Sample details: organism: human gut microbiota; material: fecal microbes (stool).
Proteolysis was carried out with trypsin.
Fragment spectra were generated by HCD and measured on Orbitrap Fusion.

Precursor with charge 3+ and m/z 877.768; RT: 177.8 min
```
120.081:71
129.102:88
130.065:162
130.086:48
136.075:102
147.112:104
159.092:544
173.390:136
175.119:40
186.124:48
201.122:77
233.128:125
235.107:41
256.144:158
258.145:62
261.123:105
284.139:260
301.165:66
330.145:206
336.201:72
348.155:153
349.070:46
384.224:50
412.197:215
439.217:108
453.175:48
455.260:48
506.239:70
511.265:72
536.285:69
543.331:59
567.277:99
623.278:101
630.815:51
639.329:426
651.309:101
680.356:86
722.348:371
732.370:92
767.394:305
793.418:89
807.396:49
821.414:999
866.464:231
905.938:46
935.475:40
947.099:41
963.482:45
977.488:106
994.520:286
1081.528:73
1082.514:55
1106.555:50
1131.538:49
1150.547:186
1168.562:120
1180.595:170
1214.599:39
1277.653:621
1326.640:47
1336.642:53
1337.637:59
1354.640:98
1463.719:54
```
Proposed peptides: {"VVHGE[Methyl]DAVPYSWPWQVSLQYEK": 0.75, "VVHGED[Methyl]AVPYSWPWQVSLQYEK": 0.10}
Fragment ions (best match):
```
120.081:71 "?"
129.102:88 "y1-H2O"
130.065:162 "?"
130.086:48 "y1-NH3"
136.075:102 "imm(Y)"
147.112:104 "y1"
159.092:544 "imm(W)"
173.390:136 "?"
175.119:40 "?"
186.124:48 "?"
201.122:77 "internal SL"
233.128:125 "internal PY-CO"
235.107:41 "?"
256.144:158 "?"
258.145:62 "y2-H2O"
261.123:105 "internal PY"
284.139:260 "y4 2+"
301.165:66 "?"
330.145:206 "internal PYS-H2O"
336.201:72 "b3"
348.155:153 "internal PYS"
349.070:46 "?"
384.224:50 "?"
412.197:215 "internal PWQ"
439.217:108 "y3"
453.175:48 "internal HGE[Methyl]D"
455.260:48 "?"
506.239:70 "?"
511.265:72 "internal PWQV"
536.285:69 "b5"
543.331:59 "?"
567.277:99 "y4"
623.278:101 "?"
630.815:51 "y10-NH3 2+"
639.329:426 "y10 2+"
651.309:101 "b6"
680.356:86 "y5"
722.348:371 "b7"
732.370:92 "y11 2+"
767.394:305 "y6"
793.418:89 "a8"
807.396:49 "?"
821.414:999 "b8"
866.464:231 "y7"
905.938:46 "y14 2+"
935.475:40 "?"
947.099:41 "?"
963.482:45 "?"
977.488:106 "y8-NH3"
994.520:286 "y8"
1081.528:73 "b10"
1082.514:55 "?"
1106.555:50 "?"
1131.538:49 "?"
1150.547:186 "b11-H2O"
1168.562:120 "b11"
1180.595:170 "y9"
1214.599:39 "?"
1277.653:621 "y10"
1326.640:47 "a12"
1336.642:53 "b12-H2O"
1337.637:59 "b12-H2O iso1"
1354.640:98 "b12"
1463.719:54 "y11"
```